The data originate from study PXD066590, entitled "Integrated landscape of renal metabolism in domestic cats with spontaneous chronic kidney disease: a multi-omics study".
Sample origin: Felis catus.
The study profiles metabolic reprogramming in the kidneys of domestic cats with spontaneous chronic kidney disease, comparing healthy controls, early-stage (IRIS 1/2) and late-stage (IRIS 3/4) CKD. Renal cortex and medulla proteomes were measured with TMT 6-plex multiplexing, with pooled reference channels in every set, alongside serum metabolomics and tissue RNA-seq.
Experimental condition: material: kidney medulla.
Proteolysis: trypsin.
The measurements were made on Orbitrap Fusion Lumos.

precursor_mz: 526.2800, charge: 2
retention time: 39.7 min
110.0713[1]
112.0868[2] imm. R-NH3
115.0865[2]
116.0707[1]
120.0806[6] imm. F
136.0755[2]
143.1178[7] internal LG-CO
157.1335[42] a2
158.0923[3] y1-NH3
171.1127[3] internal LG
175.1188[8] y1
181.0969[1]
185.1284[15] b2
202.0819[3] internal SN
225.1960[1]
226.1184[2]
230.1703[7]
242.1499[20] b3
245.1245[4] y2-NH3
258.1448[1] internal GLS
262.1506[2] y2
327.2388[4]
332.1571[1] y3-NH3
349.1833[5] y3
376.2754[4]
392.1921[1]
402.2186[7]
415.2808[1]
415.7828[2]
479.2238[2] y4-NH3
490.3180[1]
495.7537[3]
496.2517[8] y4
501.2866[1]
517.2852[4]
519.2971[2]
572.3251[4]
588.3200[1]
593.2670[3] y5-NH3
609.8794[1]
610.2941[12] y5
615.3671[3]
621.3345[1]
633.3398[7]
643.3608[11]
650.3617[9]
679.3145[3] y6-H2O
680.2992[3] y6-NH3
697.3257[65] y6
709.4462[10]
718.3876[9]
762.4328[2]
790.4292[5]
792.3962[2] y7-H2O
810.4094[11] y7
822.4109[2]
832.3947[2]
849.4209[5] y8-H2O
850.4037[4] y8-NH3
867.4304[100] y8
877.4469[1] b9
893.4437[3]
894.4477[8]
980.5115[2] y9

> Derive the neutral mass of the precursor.
Take the m/z, subtract 1.00728, multiply what remains by 2, and you get 1050.545 Da.

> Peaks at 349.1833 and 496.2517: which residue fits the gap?
Delta = 147.0684; match: phenylalanine (F) (residue mass 147.0684).

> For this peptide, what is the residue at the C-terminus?
R, arginine.

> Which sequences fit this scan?
  ALGLSNFSSR (confidence 0.99)

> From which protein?
Aldo-keto reductase family 1 member A1 (AKR1A1, A0ABI8A098), residues 164 to 173.

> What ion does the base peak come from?
Ion y8 is the peak at m/z 867.4304: the last 8 residues (GLSNFSSR), charge 1+.

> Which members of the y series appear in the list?
y1, y2, y3, y4, y5, y6, y7, y8 and y9.